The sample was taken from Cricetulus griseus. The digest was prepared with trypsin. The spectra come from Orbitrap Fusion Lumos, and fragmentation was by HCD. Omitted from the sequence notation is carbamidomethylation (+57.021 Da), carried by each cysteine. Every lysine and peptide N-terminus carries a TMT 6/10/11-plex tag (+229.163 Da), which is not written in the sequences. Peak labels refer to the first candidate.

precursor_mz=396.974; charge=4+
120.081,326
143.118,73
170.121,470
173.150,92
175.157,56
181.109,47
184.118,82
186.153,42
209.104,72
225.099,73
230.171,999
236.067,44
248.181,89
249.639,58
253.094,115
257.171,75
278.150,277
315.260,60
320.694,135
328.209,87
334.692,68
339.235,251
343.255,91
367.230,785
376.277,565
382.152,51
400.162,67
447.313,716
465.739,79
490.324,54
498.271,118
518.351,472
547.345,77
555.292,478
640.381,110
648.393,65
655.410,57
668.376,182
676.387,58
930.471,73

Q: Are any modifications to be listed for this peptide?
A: No.

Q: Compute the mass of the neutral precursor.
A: 1583.867 Da. Working: subtract the proton mass 1.00728 from the m/z, then multiply by 4.

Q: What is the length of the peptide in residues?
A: It contains 10 residues.

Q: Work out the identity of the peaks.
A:
m/z 120.08: immonium F
m/z 181.11: int. HA-CO
m/z 184.12: b1++
m/z 209.10: int. HA
m/z 225.10: int. DH-CO
m/z 230.17: tag ion
m/z 249.64: b2++
m/z 253.09: int. DH
m/z 278.15: b3++
m/z 328.21: y4++
m/z 334.69: b4++
m/z 339.24: a1+
m/z 367.23: b1+
m/z 376.28: y1+
m/z 400.16: int. FDH
m/z 447.31: y2+
m/z 465.74: b6++
m/z 498.27: b2+
m/z 518.35: y3+
m/z 555.29: b3+
m/z 640.38: a4+
m/z 655.41: y4+
m/z 668.38: b4+
m/z 930.47: b6+

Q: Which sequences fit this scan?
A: HMGLFDHAAK
Estimated confidence: 99%

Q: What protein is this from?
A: Isocitrate dehydrogenase [NAD] subunit, mitochondrial (Idh3a, A0A8C2M7Q8), residues 333 to 342 (not unique: other genes encoding it, 2).

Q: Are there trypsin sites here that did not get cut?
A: It has none.